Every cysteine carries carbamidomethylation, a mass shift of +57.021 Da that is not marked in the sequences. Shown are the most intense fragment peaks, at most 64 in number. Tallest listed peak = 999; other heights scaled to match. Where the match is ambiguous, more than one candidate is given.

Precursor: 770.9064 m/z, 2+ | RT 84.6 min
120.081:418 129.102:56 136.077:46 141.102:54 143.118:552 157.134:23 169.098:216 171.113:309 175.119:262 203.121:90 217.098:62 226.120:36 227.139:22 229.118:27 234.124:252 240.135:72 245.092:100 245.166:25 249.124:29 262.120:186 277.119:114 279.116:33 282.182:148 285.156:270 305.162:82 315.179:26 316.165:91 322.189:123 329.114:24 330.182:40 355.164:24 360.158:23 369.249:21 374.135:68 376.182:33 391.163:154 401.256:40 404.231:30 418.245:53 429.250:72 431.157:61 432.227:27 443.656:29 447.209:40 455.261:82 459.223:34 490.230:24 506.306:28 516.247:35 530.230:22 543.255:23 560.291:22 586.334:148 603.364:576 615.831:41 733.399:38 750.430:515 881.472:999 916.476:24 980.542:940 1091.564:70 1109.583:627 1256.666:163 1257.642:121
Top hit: GLNFEVMFPAIFR (confidence 99%)
Theoretical neutral mass: 1539.7908 Da
Error: +4.8 ppm
Intensity explained: 84%
Bonds covered: 10 of 12
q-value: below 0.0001
Protein: Lipoprotein (FUT82_14450, A0AAE6M8L7)
Measured neutral mass: 1539.798 Da
Residues the ladder does not order: G1-L2, A10-I11
Peak annotations: 881.472 y7 | 980.542 y8 | 1109.583 y9 | 603.364 y5 | 143.118 a2 | 750.430 y6 | 120.081 immonium F | 171.113 b2 | 285.156 b3 | 175.119 y1 | 234.124 internal NF-28 | 169.098 internal PA | 262.120 internal NF | 391.163 internal NFE | 586.334 y5-17 | 282.182 internal PAI | 322.189 y2 | 277.119 internal FE | 316.165 internal FPA | 305.162 y2-17 | 429.250 internal FPAI | 1091.564 y9-18 | 141.102 internal PA-28 | 418.245 y3-17 | 447.209 internal MFPA | 733.399 y6-17 | 279.116 internal MF | 404.231 a4 | 249.124 internal FE-28 | 506.306 y4 | 229.118 internal EV | 432.227 b4 | 490.230 internal NFEV | 543.255 b5-18 | 360.158 internal EVM

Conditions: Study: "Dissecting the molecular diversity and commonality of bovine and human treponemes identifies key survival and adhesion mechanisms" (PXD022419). Recorded for this sample: material: cell pellet. Enzyme used for proteolysis: trypsin. Instrument = Q Exactive.